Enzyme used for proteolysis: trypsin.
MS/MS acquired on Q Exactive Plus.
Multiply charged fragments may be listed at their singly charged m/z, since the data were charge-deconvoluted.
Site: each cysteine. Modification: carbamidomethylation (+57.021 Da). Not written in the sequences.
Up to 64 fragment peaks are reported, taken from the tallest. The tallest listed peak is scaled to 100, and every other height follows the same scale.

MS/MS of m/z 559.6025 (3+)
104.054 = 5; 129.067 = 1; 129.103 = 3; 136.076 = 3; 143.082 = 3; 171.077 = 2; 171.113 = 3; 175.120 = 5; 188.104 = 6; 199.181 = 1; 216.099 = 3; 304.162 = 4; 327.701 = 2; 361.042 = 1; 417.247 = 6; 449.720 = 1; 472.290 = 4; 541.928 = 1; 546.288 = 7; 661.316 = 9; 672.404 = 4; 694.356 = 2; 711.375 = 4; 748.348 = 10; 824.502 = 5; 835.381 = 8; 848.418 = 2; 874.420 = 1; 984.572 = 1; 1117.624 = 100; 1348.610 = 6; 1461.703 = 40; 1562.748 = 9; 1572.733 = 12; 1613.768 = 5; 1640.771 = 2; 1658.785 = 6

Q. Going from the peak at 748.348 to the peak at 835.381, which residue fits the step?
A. The gap amounts to 87.033; the matching residue is serine (S) at residue mass 87.032.

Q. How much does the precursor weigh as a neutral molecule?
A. 1675.786 Da; that is (m/z − 1.00728) times 3.

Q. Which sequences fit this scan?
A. NTLRPEMSSDEIER
Certainty: high
Lower-ranked matches: none close

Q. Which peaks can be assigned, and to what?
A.
- imm. M, 104.054
- y_1, 175.120
- a_2, 188.104
- b_2, 216.099
- y_2, 304.162
- y_3, 417.247
- y_4, 546.288
- y_5, 661.316
- b_6-NH3, 694.356
- b_6, 711.375
- y_6, 748.348
- y_7, 835.381
- y_11, 1348.610
- y_12, 1461.703
- y_13, 1562.748

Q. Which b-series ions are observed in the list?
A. b2 and b6.